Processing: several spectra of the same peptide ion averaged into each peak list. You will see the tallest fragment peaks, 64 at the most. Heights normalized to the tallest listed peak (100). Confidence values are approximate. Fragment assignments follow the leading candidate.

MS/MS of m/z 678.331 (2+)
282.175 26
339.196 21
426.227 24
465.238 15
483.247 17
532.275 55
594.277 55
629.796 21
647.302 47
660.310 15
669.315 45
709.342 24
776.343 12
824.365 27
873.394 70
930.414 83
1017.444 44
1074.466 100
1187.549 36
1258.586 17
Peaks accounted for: y12 at 1074.47, y10 at 930.41, y9 at 873.39, y13++ at 594.28, y6 at 532.28, y7 at 647.30, prec-H2O++ at 669.32, y11 at 1017.44, y13 at 1187.55, b9 at 824.37, b3 at 282.18, b5 at 426.23, b8 at 709.34, y14++ at 629.80, b4 at 339.20, b6 at 483.25, y14 at 1258.59, b6-H2O at 465.24, y8 at 776.34
ID: PALGSGPEN[+0.9840]GSGGVR (prob. 99%)
Mods: deamidation on N9; Molecular formula: C55H90N18O22; Share of listed intensity explained: 98%; Bond coverage: 9 of 14; Residues the ladder does not order: G10-R15

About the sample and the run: Sample: Zea mays. Ion dissociation was performed by CID.